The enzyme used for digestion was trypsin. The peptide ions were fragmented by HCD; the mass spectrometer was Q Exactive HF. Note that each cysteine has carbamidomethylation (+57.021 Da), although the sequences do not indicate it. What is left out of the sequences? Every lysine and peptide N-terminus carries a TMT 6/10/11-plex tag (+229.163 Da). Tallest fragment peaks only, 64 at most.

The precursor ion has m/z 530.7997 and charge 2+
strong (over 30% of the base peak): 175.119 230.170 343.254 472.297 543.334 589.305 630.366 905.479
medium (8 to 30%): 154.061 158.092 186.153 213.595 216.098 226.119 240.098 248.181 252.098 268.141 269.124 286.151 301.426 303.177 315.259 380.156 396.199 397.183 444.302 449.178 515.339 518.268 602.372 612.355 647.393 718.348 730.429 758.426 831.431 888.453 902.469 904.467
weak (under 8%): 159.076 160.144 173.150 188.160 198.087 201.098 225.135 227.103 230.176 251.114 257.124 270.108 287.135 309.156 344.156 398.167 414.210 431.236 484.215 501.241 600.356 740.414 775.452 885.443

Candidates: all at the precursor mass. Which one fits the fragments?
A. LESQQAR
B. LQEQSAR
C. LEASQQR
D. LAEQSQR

Select C (LEASQQR). Ion matches (b and y): 5 for A, 4 for B, 11 for C and 7 for D.

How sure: almost certain
Peak labels:
158.092  y1-NH3
159.076  int. AS
175.119  y1
198.087  int. SQ-H2O
216.098  int. SQ
230.170  whole tag
257.124  int. QQ
269.124  int. ASQ-H2O
286.151  y2-NH3
287.135  int. ASQ
303.177  y2
315.259  a1
343.254  b1
344.156  int. SQQ
414.210  y3-NH3
431.236  y3
444.302  a2
472.297  b2
501.241  y4-NH3
515.339  a3
518.268  y4
543.334  b3
589.305  y5
602.372  a4
612.355  b4-H2O
630.366  b4
718.348  y6
730.429  a5
740.414  b5-H2O
758.426  b5